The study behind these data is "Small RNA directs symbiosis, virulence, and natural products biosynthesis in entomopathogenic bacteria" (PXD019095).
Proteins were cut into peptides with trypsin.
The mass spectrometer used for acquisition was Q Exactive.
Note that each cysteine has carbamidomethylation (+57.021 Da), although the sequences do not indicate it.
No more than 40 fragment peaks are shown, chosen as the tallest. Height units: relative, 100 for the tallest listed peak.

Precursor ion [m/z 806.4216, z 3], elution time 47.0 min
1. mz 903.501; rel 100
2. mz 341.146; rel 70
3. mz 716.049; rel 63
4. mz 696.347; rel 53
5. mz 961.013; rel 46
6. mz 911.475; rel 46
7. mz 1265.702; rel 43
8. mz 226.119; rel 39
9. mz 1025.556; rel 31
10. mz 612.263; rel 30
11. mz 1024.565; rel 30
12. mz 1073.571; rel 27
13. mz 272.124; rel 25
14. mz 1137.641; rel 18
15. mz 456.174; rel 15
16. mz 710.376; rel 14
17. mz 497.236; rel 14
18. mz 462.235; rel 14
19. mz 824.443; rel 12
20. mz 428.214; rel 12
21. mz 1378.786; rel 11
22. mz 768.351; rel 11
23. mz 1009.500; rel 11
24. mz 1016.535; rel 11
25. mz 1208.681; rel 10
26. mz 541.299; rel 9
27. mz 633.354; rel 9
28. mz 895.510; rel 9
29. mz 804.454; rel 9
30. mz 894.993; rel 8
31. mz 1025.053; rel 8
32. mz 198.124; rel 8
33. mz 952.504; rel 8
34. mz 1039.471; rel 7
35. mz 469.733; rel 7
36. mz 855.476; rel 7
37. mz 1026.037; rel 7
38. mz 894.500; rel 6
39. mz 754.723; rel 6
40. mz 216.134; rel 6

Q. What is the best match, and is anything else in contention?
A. VGDPQDPTTQIGALISKPHWEK
How sure: high, 99%

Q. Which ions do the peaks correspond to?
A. y16(2+) 903.50, internal DPQ 341.15, y19(3+) 716.05, y5 696.35, y17(2+) 961.01, y7 911.48, y11 1265.70, internal PQ 226.12, y8 iso1 1025.56, b6 612.26, y8 1024.57, y19(2+) 1073.57, b3 272.12, y9 1137.64, internal DPQD 456.17, b5 497.24, y3 462.24, y6 824.44, internal PTTQ 428.21, y12 1378.79, y18-17(2+) 1016.54, y10 1208.68, internal PTTQI 541.30, y11(2+) 633.35, y16-17(2+) iso1 895.51, y14(2+) 804.45, y16-17(2+) 894.99, internal PQ-28 198.12, y17-17(2+) 952.50, b10 1039.47, y16-18(2+) 894.50, internal SK 216.13